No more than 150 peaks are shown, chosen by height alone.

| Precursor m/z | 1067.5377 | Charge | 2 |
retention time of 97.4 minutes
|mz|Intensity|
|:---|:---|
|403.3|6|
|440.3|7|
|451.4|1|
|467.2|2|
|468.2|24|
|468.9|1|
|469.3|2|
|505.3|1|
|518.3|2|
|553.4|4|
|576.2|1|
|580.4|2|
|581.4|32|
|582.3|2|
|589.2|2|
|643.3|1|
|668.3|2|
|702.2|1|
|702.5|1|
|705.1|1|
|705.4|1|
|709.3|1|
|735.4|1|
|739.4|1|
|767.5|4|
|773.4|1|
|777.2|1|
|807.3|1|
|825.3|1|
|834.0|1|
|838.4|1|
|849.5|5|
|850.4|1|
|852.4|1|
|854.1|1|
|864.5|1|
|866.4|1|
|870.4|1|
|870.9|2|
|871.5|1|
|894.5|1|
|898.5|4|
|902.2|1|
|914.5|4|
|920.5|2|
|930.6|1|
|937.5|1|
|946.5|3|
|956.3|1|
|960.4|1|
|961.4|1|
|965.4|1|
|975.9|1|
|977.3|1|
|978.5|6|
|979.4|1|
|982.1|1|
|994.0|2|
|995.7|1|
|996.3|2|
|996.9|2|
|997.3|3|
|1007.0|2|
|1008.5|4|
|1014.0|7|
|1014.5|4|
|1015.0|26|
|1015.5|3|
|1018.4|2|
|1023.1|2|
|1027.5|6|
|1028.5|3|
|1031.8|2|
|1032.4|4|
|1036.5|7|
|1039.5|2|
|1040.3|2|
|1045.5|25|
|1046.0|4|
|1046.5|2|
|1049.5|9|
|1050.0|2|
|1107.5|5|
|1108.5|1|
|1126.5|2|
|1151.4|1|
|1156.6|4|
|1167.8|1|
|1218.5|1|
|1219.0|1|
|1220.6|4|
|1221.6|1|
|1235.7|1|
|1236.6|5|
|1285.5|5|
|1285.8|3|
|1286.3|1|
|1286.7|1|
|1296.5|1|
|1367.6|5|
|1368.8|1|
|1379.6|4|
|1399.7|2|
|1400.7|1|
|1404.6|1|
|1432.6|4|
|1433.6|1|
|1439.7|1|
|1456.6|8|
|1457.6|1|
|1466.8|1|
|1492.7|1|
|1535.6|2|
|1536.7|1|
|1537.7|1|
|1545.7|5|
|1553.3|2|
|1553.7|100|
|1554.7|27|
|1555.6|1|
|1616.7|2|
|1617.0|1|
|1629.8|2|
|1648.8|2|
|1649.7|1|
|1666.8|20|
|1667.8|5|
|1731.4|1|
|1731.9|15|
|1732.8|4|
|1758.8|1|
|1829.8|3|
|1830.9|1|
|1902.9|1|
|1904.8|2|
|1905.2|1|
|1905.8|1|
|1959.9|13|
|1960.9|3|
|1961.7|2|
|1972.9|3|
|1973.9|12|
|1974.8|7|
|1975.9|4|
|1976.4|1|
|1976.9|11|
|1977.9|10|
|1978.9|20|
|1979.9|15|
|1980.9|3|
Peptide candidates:
* (tmtpro)-YLPGYEEEFLADLDR (0.99)
Modified residues: a TMTpro tag on the N-terminus | Precursor mass error: +0.8 ppm | Matched intensity: 52% | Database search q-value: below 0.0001 | Protein: Acetylornithine deacetylase/Succinyl-diaminopimelate desuccinylase-related deacylase (KY5_1509c, A0A291Q4V6) | Protein positions: 320-334 | Precursor neutral mass: 2133.061 Da | Order taken from the database: L13-D14
Identified fragments:
403.3	y(3)
440.3	a(1)
468.2	b(1)
553.4	a(2)
581.4	b(2)
582.3	b(2) iso1
849.5	y(7)
850.4	y(7) iso1
898.5	b(5)
978.5	y(8)
979.4	y(8) iso1
1027.5	b(6)
1028.5	b(6) iso1
1107.5	y(9)
1108.5	y(9) iso1
1156.6	b(7)
1236.6	y(10)
1285.5	b(8)
1399.7	y(11)
1400.7	y(11) iso1
1432.6	b(9)
1433.6	b(9) iso1
1456.6	y(12)
1457.6	y(12) iso1
1535.6	y(13)-H2O
1545.7	b(10)
1553.7	y(13)
1554.7	y(13) iso1
1616.7	b(11)
1648.8	y(14)-H2O
1649.7	y(14)-H2O iso1
1666.8	y(14)
1667.8	y(14) iso1
1731.9	b(12)
1732.8	b(12) iso1
1959.9	b(14)
1960.9	b(14) iso1

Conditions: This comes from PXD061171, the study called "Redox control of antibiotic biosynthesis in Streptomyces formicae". Organism: Streptomyces formicae. Conditions of this sample: material: whole-cell biomass; medium: SFM agar; time: 5 days growth. Protein cleavage by trypsin. MS/MS on Orbitrap Eclipse, fragmentation by CID. Expect fragment mass errors of up to 0.5 m/z.